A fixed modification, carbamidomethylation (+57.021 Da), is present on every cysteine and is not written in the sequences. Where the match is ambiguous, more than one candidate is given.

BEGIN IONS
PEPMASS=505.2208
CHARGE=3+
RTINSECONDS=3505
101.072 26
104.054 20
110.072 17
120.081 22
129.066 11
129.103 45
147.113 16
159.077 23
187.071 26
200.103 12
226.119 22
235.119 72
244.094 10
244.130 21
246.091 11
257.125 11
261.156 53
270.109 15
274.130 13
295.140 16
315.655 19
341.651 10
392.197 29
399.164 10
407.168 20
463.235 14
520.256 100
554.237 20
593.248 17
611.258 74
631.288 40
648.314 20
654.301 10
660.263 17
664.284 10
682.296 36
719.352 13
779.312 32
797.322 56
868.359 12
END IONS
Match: none found
Precursor neutral mass: 1512.641 Da

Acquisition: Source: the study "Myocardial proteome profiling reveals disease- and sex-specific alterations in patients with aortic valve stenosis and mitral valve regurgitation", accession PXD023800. Species of origin: Homo sapiens. Recorded for this sample: run type: pooled QC; method: Q Exactive HF-X, label-free data-dependent acquisition, unfractionated. Digestion was done with trypsin. Fragmentation | HCD.